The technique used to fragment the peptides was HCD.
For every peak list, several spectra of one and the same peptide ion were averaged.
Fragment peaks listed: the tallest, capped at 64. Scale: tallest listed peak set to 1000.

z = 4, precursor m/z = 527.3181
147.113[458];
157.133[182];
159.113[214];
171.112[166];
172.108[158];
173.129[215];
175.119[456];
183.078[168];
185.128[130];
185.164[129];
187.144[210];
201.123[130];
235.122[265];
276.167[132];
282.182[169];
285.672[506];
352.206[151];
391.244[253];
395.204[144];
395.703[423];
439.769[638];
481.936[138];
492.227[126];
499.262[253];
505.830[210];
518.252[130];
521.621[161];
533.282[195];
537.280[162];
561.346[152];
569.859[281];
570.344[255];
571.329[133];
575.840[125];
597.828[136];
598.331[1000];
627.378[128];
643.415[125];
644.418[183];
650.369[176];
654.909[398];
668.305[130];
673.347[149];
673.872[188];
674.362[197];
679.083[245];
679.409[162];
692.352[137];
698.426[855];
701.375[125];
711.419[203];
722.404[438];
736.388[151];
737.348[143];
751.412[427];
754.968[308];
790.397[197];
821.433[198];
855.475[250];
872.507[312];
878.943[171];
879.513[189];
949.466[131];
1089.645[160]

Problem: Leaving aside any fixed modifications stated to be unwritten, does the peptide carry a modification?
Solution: Nope.

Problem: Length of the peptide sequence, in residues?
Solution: Residue count: 20.

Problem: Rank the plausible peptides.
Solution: AGDRVVISGLQKVRPGVQVK (99%)

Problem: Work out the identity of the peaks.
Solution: y1 (147.113) | b5 (499.262) | y9^2 (505.830) | y10-NH3^2 (561.346) | y10^2 (569.859) | a6 (570.344) | b6 (598.331) | y6 (627.378) | y12^2 (654.909) | y19^3 (679.083) | y19^3 isotope (679.409) | y13^2 (698.426) | b7 (711.419) | y14^2 (754.968) | b9 (855.475)

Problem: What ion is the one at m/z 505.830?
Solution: The peak at m/z 505.830 is y9^2: the last 9 residues (KVRPGVQVK), charge 2+.

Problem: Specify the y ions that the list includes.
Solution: y1, y6, y9, y10, y12, y13, y14 and y19.